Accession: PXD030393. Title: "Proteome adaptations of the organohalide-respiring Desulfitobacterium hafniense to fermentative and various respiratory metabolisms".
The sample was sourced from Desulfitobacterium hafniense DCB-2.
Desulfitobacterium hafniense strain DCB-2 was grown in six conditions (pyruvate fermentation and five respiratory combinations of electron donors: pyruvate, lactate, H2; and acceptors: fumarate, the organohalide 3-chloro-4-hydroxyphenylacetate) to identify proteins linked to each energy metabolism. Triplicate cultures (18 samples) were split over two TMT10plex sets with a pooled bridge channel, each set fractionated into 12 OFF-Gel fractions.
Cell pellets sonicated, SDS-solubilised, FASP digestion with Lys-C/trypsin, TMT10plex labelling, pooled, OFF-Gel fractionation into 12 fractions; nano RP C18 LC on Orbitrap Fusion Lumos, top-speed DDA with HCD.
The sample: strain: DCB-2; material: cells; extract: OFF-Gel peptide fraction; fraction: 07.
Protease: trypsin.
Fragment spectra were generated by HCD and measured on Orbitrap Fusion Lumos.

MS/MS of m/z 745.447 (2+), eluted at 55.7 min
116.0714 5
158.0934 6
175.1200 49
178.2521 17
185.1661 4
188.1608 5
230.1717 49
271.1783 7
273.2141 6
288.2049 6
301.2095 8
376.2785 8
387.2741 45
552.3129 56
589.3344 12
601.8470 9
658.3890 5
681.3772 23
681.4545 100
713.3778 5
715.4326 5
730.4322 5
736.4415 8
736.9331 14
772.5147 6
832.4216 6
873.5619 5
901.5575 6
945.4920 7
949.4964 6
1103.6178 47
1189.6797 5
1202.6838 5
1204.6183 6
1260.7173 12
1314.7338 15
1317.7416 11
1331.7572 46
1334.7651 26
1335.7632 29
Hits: {"(tmt)-AK(tmt)NESDVLR": "99%"}
Mods: a TMT 6/10/11-plex tag on the N-terminus and a TMT 6/10/11-plex tag on K2
Calculated mass: 1488.8666 Da
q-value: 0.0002
Identified fragments:
b6 2+	552.3129
intact tag	230.1717
y1	175.1200
b6	1103.6178
y3	387.2741
parent-NH3 2+	736.9331
y5	589.3344
b7 2+	601.8470
b1	301.2095
parent-H2O 2+	736.4415
y2-NH3	271.1783
y1-NH3	158.0934
a1	273.2141
y2	288.2049
y7	832.4216
b4	901.5575
b3	772.5147
a4	873.5619
y8	1189.6797
b8 2+	658.3890
b7	1202.6838